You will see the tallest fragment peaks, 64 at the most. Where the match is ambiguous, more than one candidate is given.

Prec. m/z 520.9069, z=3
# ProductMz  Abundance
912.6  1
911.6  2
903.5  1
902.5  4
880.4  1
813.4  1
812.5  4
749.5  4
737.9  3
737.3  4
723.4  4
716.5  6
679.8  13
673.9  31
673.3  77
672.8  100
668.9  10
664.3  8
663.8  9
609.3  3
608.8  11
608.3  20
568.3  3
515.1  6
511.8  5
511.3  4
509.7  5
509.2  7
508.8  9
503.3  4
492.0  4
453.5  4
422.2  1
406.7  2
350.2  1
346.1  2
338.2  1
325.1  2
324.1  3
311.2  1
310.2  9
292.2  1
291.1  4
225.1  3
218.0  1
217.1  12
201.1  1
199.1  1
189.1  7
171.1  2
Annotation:
310.2 y2 +YK
568.3 y4 +EE
608.3 y9^2
672.8 y10^2 +E
737.3 y11^2 +E
217.1 b2 +SE
346.1 b3 +E
509.2 b4 +Y
880.4 b7 +QDK
663.8 y10-18^2
189.1 a2
Putative peptide: SEEYQDKLEEYK
Est. probability: 99%
Alternative assignments: none
Elemental formula: C68H101N15O27; Monoisotopic mass: 1559.6991 Da; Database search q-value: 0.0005; Protein match: Putative ATP-dependent RNA helicase YLR419W (YLR419W, Q06698); Protein positions: 1250-1261; Residues the ladder does not order: Q5-K7, Y11-K12

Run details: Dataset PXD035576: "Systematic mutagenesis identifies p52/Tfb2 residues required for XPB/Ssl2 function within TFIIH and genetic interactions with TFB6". The sample originates from Saccharomyces cerevisiae. Proteins were cut into peptides with trypsin. Instrument for these spectra: Orbitrap Eclipse. Fragments were measured at unit resolution, so match them within 0.5 m/z.